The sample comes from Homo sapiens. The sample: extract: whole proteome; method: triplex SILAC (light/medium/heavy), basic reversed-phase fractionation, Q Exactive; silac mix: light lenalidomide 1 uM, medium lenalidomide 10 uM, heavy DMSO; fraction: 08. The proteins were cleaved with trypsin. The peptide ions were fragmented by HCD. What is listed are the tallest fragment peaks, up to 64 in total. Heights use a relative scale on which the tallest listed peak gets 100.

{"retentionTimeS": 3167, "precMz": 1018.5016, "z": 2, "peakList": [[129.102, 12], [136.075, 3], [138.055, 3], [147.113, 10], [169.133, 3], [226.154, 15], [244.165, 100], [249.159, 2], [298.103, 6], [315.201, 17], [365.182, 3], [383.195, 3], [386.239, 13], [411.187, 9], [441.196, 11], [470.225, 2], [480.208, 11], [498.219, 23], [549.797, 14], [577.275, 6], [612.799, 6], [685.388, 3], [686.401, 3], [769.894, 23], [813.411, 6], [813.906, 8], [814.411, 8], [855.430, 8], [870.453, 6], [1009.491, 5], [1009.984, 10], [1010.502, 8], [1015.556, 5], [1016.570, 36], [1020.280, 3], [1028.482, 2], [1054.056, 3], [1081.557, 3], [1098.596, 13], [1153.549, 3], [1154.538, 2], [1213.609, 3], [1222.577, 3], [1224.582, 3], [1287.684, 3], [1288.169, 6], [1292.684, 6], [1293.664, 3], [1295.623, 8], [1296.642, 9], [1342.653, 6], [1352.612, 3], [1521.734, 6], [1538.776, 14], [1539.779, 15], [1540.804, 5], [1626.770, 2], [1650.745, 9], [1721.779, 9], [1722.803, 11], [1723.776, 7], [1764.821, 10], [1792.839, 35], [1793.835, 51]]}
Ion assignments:
  244.165 y2
  1793.835 b17 iso1
  1792.839 b17
  769.894 y14++
  498.219 b5
  315.201 y3
  226.154 y2-H2O
  1539.779 y14 iso1
  549.797 y10++
  1538.776 y14
  1098.596 y10
  386.239 y4
  129.102 y1-H2O
  441.196 internal PVED
  480.208 b5-H2O
  1009.984 prec-NH3++
  147.113 y1
  1721.779 b16
  1650.745 b15
  411.187 b4
  814.411 y15++ iso2
  813.906 y15++ iso1
  1342.653 y12
  1521.734 b14
  298.103 b3
  813.411 y15++
  1009.491 prec-H2O++
  383.195 a4
  1213.609 y11
  1222.577 b11
  1081.557 y10-NH3
  685.388 y7
  470.225 a5
Peptide matches:
  (pyro)-QGELSPVEDQREGLEAAPK | 99%
Elemental formula: C86H138N24O33
Calculated monoisotopic mass: 2034.9858 Da
Share of listed intensity explained: 72%
Bond coverage: 13 of 18
Protein: Epithelial-stromal interaction protein 1 (EPSTI1, Q96J88)
Residues: 31-49
Species: Homo sapiens
Observed mass: 2034.989 Da
Stretches of unproven order: Q1-E3, P6-V7, Q10-R11, G13-L14